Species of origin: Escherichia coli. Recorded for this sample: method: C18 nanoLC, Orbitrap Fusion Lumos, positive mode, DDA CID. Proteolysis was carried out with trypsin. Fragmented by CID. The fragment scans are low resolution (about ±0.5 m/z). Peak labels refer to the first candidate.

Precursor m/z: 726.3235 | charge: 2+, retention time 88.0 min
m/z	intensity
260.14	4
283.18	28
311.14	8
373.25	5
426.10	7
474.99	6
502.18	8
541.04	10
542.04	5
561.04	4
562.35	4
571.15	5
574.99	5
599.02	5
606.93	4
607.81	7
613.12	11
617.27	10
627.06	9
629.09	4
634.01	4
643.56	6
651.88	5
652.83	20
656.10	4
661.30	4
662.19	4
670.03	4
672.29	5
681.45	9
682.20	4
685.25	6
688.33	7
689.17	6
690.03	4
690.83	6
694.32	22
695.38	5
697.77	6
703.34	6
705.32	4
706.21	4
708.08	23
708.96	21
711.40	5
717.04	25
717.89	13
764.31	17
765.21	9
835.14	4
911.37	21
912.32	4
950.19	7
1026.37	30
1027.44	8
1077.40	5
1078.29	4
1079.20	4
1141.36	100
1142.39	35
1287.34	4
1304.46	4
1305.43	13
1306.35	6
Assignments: y2 +LK (260.14), y3 +L (373.25), y4 +E (502.18), y5 +D (617.27), y6 +F (764.31), y7 +M(ox) (911.37), y8 +D (1026.37), y9 +D (1141.36), y9++ (571.15), y10 +Y (1304.46), y10++ (652.83), b2 +FY (311.14), b3 +D (426.10), b4 +D (541.04), b6 +M(ox)F (835.14), b7 +D (950.19), b8 +E (1079.20), b10 +LL (1305.43), b5-H2O (670.03), a2 (283.18), prec-H2O++ (717.04), b4 isotope (542.04), y6 isotope (765.21), y7 isotope (912.32), y8 isotope (1027.44), y9 isotope (1142.39), b10 isotope (1306.35)
Proposed sequence: FYDDM(ox)FDELLK 99%
Elemental formula: C67H94N12O22S
Backbone bonds with an ion: 10 of 10
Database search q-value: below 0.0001
Measured neutral mass: 1450.632 Da
Residues the ladder does not order: none